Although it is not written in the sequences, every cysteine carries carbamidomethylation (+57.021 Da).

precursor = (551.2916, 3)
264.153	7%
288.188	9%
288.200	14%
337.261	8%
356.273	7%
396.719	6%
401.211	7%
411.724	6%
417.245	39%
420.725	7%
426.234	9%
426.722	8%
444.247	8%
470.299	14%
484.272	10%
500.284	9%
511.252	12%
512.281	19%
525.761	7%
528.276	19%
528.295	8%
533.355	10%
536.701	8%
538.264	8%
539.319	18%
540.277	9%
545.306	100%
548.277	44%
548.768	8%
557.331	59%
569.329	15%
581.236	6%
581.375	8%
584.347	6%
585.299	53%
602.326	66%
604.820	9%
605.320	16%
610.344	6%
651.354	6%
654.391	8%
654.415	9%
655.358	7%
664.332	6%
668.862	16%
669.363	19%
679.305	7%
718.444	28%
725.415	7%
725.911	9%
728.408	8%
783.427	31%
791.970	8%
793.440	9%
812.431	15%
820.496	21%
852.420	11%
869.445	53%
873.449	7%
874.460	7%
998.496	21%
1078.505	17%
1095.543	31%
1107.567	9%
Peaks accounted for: 288.200 = y2, 417.245 = y3, 545.306 = y4, 602.326 = y5, 812.431 = y7, 869.445 = y8, 998.496 = y9, 1095.543 = y10, 548.277 = y10 2+, 604.820 = y11 2+, 668.862 = y12 2+, 725.415 = y13 2+, 444.247 = b4, 557.331 = b5, 654.391 = b6, 783.427 = b7, 420.725 = b8 2+, 1107.567 = b11, 528.276 = y4-NH3, 264.153 = y4-H2O 2+, 585.299 = y5-NH3, 852.420 = y8-NH3, 426.722 = y8-NH3 2+, 1078.505 = y10-NH3, 426.234 = b4-H2O, 539.319 = b5-H2O, 411.724 = b8-H2O 2+, 470.299 = int(DIKL), 669.363 = y12 2+ M+1, 725.911 = y13 2+ M+1
Rank 1: SDIKLPEGD(-18.01)LGQEIR
Estimated confidence: good
Modifications: dehydration on D9
Chemical formula: C71H118N20O25
Precursor error: -2.9 ppm
Share of listed intensity explained: 69%
Cleavages seen: 11 of 14
Order taken from the database: S1-D2, D9-L10, I14-R15

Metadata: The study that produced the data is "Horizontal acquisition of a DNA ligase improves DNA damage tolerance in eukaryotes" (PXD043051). The analysed material came from Adineta vaga. Experimental condition: material: whole animal soluble protein extract. Protease for the digest: trypsin. What were the spectra measured on? timsTOF Pro.